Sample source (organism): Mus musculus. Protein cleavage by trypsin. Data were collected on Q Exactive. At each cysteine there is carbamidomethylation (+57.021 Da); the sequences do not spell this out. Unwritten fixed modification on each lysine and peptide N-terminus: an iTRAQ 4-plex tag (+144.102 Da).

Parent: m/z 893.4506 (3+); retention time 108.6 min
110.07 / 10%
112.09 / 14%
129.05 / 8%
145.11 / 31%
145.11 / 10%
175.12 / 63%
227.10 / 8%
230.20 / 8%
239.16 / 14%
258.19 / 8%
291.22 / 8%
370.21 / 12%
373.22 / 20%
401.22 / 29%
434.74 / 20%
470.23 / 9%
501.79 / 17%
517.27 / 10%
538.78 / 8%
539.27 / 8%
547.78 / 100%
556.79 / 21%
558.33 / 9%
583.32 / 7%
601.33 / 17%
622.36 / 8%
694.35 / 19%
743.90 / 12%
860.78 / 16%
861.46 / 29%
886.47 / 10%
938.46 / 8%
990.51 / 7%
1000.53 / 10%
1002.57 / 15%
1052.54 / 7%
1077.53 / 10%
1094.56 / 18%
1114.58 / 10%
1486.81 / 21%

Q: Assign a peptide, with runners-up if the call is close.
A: IDLDKELQQDPEERLS(ph)PER
Certainty: confident, 99%
Next best: none in contention

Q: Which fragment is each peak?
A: 547.78: y9-98(2+) | 175.12: y1 | 145.11: tag ion | 401.22: y3 | 1486.81: b10 | 373.22: b2 | 434.74: y7-98(2+) | 1094.56: y9-98 | 501.79: b6(2+) | 601.33: b4 | 860.78: precursor-98(3+) | 1002.57: b6 | 112.09: imm(R-17) | 370.21: y6-98(2+) | 743.90: b10(2+) | 517.27: internal DKE | 470.23: y4-98 | 558.33: b7(2+) | 227.10: internal PE | 622.36: b8(2+) | 258.19: b1 | 230.20: a1 | 990.51: b14-18(2+) | 583.32: b4-18

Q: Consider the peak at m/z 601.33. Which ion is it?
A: That's b4 at m/z 601.33, in other words the first 4 residues (IDLD), charge 1+.

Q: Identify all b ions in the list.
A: b1, b2, b4, b6, b7, b8 and b10.

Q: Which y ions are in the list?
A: y1 and y3.

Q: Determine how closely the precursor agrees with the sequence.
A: The m/z should be 893.4474 in theory, so the error is +3.6 ppm.